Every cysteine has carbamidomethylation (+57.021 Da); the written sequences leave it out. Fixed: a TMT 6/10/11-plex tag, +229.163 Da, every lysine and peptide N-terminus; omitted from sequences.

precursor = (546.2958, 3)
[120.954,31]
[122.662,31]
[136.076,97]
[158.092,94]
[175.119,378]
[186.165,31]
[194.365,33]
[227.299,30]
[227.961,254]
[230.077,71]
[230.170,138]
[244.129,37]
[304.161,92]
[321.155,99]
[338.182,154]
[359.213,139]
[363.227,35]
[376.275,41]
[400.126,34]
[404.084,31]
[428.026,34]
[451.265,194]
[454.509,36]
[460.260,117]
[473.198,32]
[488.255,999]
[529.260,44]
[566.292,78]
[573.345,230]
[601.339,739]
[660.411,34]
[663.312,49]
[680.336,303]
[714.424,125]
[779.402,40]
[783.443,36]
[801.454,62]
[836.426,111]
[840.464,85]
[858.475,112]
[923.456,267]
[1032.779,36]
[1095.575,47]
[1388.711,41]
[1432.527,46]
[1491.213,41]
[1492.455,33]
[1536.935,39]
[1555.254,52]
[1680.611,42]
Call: EEIISGVNDIYR
Confidence in the match: confident
Alternative assignments: none found
PTMs: only the fixed ones
Elemental formula: C69[13C]4H118N17[15N]O24
Error: -0.9 ppm
Share of listed intensity explained: 80%
Backbone bonds with an ion: 11 of 11
Source protein: Myosin heavy chain 95F (jar, Q01989)
Protein positions: 860-871
Species: Drosophila melanogaster
Neutral mass: 1635.866 Da
Stretches of unproven order: none
Identified fragments:
* 136.076 = imm Y
* 158.092 = y(1)-NH3
* 175.119 = y(1)
* 230.077 = internal ND
* 230.170 = tag ion
* 244.129 = internal SGV
* 321.155 = y(2)-NH3
* 338.182 = y(2)
* 359.213 = b(1)
* 451.265 = y(3)
* 460.260 = a(2)
* 488.255 = b(2)
* 566.292 = y(4)
* 573.345 = a(3)
* 601.339 = b(3)
* 663.312 = y(5)-NH3
* 680.336 = y(5)
* 714.424 = b(4)
* 779.402 = y(6)
* 783.443 = b(5)-H2O
* 801.454 = b(5)
* 836.426 = y(7)
* 840.464 = b(6)-H2O
* 858.475 = b(6)
* 923.456 = y(8)

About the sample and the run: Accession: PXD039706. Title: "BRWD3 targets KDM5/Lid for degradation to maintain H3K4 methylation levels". The sample was obtained from Drosophila melanogaster. Recorded for this sample: material: embryos; time: 18-24 h after egg laying; extract: anti-HA immunoprecipitation; mixed conditions: BRWD3-HA IP and Oregon-R control IP, 3 replicates each. Digestion: trypsin. Fragmentation by HCD; spectra measured on Orbitrap Fusion.